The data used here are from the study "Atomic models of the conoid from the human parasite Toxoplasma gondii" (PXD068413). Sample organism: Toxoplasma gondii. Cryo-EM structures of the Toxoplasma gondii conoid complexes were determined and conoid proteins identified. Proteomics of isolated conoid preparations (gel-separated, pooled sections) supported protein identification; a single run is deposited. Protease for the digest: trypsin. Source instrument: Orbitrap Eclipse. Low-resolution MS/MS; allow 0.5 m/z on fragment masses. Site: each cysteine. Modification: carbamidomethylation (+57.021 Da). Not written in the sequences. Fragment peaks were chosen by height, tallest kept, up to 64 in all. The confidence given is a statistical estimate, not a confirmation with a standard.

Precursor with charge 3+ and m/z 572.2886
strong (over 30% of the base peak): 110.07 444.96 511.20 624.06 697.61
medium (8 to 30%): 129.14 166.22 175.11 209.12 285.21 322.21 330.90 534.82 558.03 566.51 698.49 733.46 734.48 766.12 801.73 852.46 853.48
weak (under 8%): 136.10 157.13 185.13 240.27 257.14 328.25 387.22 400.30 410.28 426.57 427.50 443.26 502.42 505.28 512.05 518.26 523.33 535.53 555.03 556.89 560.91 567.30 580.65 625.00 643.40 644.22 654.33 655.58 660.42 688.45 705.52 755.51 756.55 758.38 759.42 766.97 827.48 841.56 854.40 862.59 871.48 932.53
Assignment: LAHFDQDIDTVERR (confident)
Modifications: none
Matched intensity: 60%
Cleavages seen: 9 of 13
Protein: ATPase, AAA family protein (TGME49_234420, A0A125YNK2)
Residues: 558-571
Taxon: Toxoplasma gondii
Neutral mass: 1713.844 Da
Order taken from the database: D5-Q6, I8-D9, T10-E12
Peak identities:
| m/z | ion |
|---|---|
| 175.11 | y_1+ |
| 166.22 | y_2++ |
| 660.42 | y_5+ |
| 330.90 | y_5++ |
| 444.96 | y_7++ |
| 502.42 | y_8++ |
| 624.06 | y_10++ |
| 697.61 | y_11++ |
| 766.12 | y_12++ |
| 511.20 | y_12+++ |
| 801.73 | y_13++ |
| 534.82 | y_13+++ |
| 185.13 | b_2+ |
| 322.21 | b_3+ |
| 827.48 | b_7+ |
| 443.26 | y_3-NH3+ |
| 643.40 | y_5-NH3+ |
| 758.38 | y_6-NH3+ |
| 871.48 | y_7-NH3+ |
| 110.07 | imm. H |